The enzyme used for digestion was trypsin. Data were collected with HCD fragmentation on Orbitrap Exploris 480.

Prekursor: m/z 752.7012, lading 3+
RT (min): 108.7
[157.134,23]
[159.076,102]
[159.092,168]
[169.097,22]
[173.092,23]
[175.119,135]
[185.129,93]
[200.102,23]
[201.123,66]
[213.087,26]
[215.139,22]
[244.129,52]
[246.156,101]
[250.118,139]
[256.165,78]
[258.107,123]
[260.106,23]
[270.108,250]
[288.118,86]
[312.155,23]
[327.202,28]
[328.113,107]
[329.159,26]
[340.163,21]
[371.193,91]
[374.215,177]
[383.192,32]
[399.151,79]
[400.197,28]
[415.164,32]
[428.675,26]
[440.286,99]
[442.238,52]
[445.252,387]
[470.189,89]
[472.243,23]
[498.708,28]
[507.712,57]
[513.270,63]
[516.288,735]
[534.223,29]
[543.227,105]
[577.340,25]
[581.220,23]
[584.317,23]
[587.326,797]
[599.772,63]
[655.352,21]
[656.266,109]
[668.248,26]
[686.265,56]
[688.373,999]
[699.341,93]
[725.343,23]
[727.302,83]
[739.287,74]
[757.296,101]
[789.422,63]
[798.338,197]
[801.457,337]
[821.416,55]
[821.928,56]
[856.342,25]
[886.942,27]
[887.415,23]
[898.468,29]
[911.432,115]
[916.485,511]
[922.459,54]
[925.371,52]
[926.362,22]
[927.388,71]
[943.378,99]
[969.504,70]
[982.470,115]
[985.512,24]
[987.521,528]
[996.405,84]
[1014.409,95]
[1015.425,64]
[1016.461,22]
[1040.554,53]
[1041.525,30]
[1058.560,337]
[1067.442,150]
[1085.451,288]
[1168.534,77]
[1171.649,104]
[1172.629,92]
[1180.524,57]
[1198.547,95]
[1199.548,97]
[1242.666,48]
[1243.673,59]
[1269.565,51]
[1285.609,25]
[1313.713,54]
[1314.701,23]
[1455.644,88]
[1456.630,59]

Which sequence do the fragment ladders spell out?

The precursor m/z of 752.7012 at charge 3+ translates to a neutral mass of 2255.082 Da.

The y series goes from the C-terminus, and its starting value is water plus a proton (19.018):
y1 175.119: +156.101 = R
y2 246.156: +71.037 = A
y3 374.215: +128.059 = Q
y4 445.252: +71.037 = A
y5 516.288: +71.036 = A
y6 587.326: +71.038 = A
y7 688.373: +101.047 = T
y8 801.457: +113.084 = L/I
y9 916.485: +115.028 = D
y10 987.521: +71.036 = A
y11 1058.560: +71.039 = A
y12 1171.649: +113.089 = L/I
y14 1313.713: +142.064 = tentatively A + A
Intact peptide (MH+) less the final y ion: 942.38 = a gap that this step does not resolve

b ladder from the N-terminus, baseline proton = 1.007:
b2 159.076: +158.069 = a gap that could be A + S, or G + T
b3 288.118: +129.042 = E
b(n) 686.265: +398.147 = a gap that this step does not resolve
b(n) 757.296: +71.031 = A
b(n) 943.378: +186.082 = W
b(n) 1014.409: +71.031 = A
b(n) 1085.451: +71.042 = A
b(n) 1198.547: +113.096 = L/I
b(n) 1269.565: +71.018 = A
b(n) 1455.644: +186.079 = a gap that could be W, or A + D, or E + G

Together the steps give [158.069]E[398.147]AWAALAADLTAAAQAR, with each open stretch written as its mass. I and L are not distinguished.

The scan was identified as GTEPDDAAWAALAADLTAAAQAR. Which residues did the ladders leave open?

158.069 = GT (calculated 158.069)
398.147 = PDDA (calculated 398.144)
The peptide's calculated mass is 2255.082 Da.

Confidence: almost certain
Peak identities:
ion	m/z
int AL-CO	157.134
b2	159.076
Imm-W	159.092
int TA	173.092
y1	175.119
int AL	185.129
int AQ	200.102
int PD	213.087
int LT	215.139
int TAA	244.129
y2	246.156
int AAL	256.165
int DAA	258.107
b3-H2O	270.108
b3	288.118
int AALA	327.202
int PDD	328.113
int AAW	329.159
int LAAD	371.193
y3	374.215
int PDDA	399.151
int AAWA	400.197
y4	445.252
int PDDAA	470.189
y5	516.288
y6	587.326
int PDDAAW	656.266
b7-H2O	668.248
b7	686.265
y7	688.373
b8-H2O	739.287
b8	757.296
y8	801.457
y9-H2O	898.468
y9	916.485
b9-H2O	925.371
b9	943.378
y10-H2O	969.504
y10	987.521
b10-H2O	996.405
b10	1014.409
y11-H2O	1040.554
y11-NH3	1041.525
y11	1058.560
b11-H2O	1067.442
b11	1085.451
y12	1171.649
b12-H2O	1180.524
b12	1198.547
b12 13C	1199.548
b13	1269.565
y14	1313.713
b15	1455.644